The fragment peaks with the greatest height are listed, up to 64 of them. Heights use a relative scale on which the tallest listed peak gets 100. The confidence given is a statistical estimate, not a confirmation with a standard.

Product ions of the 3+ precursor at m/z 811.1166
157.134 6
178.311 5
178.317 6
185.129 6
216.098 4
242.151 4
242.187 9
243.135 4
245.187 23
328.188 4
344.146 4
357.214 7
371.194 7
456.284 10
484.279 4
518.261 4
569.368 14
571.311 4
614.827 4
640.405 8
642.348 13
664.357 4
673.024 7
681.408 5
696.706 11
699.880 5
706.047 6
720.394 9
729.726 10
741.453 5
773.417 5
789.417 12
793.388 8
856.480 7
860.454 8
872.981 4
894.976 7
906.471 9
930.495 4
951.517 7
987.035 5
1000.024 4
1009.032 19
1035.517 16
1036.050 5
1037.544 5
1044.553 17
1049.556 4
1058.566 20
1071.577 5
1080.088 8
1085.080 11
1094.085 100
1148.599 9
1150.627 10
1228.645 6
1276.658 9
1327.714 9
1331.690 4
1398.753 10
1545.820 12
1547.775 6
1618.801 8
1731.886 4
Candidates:
- LKDVIATDKEDVAFKDLDVAIL: 0.99
PTMs: none | Explained intensity: 58% | Bond coverage: 17 of 21 | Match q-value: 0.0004 | Source protein: Malate dehydrogenase, cytoplasmic (MDH1, P40925) | Location: 65-86 | Stretches of unproven order: L1-K2, K9-D11, K15-D16
Marked peaks:
1094.085,b20++
245.187,y2
1058.566,b19++
1009.032,b18++
569.368,b5
1545.820,b14
1085.080,b20-H2O++
456.284,b4
1150.627,b21++
1398.753,b13
1327.714,b12
242.187,b2
640.405,b6
894.976,b16++
951.517,b17++
357.214,b3
856.480,b8
157.134,int IA-CO
185.129,int IA
1228.645,b11
773.417,b14++
741.453,b7
699.880,b13++
484.279,b9-NH3++
344.146,int EDV
614.827,b11++
664.357,b12++
1000.024,b18-H2O++
328.188,int DVI
1049.556,b19-H2O++

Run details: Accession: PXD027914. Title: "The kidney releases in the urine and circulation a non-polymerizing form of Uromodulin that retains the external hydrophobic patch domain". Source species: Homo sapiens. Experimental condition: method: Orbitrap Fusion Lumos, chymotrypsin digest, EThcD. Digestion was done with chymotrypsin. Spectra were acquired by HCD fragmentation.